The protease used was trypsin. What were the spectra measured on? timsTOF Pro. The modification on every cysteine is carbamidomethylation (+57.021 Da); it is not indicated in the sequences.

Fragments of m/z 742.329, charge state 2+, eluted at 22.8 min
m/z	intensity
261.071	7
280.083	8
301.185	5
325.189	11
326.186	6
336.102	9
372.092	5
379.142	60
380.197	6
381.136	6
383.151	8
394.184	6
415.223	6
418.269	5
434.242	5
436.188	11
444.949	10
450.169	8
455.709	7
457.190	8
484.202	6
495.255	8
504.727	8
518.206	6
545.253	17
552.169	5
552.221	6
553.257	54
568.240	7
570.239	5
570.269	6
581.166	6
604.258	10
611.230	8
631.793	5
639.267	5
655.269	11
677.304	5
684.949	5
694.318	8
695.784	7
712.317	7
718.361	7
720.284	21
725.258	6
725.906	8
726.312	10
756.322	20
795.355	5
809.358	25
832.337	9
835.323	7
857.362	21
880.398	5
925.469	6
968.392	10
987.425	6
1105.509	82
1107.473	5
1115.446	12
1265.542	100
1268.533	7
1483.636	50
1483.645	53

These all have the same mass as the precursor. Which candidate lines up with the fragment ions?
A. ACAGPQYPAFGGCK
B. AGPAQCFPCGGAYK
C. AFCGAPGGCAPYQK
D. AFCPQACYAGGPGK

D.

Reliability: almost certain, 99%
Annotated peaks:
301.185 y3
379.142 b3
415.223 y5
504.727 y10++
553.257 y11++
604.258 b5
809.358 y8
835.323 b7
880.398 y9
1105.509 y11
1265.542 y12
1483.645 precursor